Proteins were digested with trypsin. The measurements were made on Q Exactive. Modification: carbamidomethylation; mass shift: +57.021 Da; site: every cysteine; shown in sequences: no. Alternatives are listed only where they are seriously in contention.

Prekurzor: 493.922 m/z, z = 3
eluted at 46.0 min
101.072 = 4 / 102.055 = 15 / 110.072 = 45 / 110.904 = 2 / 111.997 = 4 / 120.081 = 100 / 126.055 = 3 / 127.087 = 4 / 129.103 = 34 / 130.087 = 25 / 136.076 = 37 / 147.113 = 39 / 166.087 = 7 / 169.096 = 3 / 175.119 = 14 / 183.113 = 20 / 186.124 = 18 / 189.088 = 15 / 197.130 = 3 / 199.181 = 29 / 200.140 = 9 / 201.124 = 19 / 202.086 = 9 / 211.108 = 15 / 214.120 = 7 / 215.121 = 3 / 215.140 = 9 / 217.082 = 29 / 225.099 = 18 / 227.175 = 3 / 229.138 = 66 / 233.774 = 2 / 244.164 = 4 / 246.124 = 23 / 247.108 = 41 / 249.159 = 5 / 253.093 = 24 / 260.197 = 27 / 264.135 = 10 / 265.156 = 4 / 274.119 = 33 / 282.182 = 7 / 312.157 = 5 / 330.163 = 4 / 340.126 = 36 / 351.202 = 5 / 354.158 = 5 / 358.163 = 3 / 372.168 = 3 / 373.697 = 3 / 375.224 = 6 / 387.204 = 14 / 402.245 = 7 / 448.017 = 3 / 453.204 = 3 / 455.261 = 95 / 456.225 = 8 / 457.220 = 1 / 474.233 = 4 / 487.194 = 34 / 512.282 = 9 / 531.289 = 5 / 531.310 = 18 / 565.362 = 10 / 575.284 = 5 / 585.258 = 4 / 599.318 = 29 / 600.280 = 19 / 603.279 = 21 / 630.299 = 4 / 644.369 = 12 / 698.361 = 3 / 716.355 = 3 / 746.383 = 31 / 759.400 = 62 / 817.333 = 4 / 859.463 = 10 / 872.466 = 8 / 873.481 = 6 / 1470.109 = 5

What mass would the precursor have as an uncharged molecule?
Take the m/z, subtract 1.00728, multiply what remains by 3, and you get 1478.744 Da.

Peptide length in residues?
A total of 12 residues.

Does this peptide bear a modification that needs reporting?
None.

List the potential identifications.
QYISEIFSHDIK
Confidence: 0.99

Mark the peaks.
101.072 (a1); 102.055 (imm E); 110.072 (imm H); 120.081 (imm F); 129.103 (y1-H2O); 130.087 (y1-NH3); 136.076 (imm Y); 147.113 (y1); 260.197 (y2); 264.135 (a2); 274.119 (b2-H2O); 312.157 (int. ISE-H2O); 330.163 (int. ISE); 340.126 (int. SHD); 354.158 (int. FSH-H2O); 372.168 (int. FSH); 373.697 (y6^2); 375.224 (y3); 387.204 (b3-H2O); 474.233 (b4-H2O); 487.194 (int. FSHD); 512.282 (y4); 599.318 (y5); 603.279 (b5-H2O); 716.355 (b6-H2O); 746.383 (y6); 859.463 (y7)

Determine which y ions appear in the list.
y1, y2, y3, y4, y5, y6 and y7.

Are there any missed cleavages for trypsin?
It has none.

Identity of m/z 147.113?
The identity of the m/z 147.113 peak is y1: the last residue (K), charge 1+.